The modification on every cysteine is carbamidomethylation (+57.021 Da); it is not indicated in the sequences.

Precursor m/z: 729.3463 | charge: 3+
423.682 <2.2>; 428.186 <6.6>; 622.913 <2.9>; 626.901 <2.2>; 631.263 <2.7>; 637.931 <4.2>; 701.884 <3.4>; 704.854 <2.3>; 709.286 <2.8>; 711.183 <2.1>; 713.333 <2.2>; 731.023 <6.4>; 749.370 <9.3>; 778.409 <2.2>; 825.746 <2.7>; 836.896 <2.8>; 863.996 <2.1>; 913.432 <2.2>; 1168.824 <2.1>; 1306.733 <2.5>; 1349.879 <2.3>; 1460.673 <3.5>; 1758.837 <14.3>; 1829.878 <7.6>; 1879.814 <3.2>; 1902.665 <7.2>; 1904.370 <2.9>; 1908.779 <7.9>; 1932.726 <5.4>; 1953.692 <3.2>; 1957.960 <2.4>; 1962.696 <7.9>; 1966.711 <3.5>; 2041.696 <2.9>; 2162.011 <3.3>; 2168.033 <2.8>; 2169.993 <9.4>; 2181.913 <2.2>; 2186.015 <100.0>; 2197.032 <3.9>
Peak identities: 428.19 is b5, 749.37 is y13 2+, 1758.84 is y16, 1829.88 is y17, 1957.96 is y18, 2186.02 is p
Putative peptide: NGGQASSSPNYEGPLHSLQSR [60%] / something unlisted [40%]
Measured neutral mass: 2185.017 Da

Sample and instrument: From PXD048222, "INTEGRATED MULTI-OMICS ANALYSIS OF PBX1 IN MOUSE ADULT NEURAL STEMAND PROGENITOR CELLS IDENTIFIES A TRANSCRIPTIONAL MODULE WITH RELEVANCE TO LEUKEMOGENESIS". Species sampled: Mus musculus. Proteins were subjected to digestion with trypsin. Mass spectrometer used: timsTOF Pro 2. These are deconvoluted peaks, so an ion of higher charge, the precursor included, can appear at its 1+ m/z.